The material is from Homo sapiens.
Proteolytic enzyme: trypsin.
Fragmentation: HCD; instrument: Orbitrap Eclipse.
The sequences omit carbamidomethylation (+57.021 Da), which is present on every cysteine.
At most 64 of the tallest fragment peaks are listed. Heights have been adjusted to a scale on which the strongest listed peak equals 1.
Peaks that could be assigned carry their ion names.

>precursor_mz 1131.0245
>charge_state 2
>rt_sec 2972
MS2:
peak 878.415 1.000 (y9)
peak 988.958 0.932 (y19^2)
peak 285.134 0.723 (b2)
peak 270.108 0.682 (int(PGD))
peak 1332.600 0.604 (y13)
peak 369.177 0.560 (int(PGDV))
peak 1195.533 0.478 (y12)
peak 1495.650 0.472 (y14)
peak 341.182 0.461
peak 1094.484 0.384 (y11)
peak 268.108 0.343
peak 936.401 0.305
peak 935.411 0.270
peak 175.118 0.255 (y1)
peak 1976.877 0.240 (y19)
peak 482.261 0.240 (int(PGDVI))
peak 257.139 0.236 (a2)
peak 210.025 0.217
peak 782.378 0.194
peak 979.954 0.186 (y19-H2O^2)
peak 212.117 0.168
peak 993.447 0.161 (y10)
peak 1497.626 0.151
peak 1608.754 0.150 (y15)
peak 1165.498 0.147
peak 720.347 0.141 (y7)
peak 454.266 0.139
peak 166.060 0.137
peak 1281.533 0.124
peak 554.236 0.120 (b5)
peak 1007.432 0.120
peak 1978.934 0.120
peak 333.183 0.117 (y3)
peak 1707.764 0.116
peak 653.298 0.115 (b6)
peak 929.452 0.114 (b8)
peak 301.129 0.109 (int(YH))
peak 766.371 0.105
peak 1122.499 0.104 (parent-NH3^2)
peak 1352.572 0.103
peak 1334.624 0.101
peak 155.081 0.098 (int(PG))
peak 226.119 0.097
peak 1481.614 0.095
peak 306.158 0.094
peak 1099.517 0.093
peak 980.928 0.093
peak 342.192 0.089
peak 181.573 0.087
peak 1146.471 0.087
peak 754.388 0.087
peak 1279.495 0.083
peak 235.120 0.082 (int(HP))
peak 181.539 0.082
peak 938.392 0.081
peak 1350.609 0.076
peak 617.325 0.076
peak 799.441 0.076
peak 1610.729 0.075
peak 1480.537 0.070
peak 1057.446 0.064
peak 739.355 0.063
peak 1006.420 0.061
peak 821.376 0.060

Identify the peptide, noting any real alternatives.
- FHPGDVIYHTTDGTGGCISAR, confident

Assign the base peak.
Ion: y9. m/z: 878.415. Corresponds to the last 9 residues (GTGGCISAR), charge 1+.

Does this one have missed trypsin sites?
Count: 0.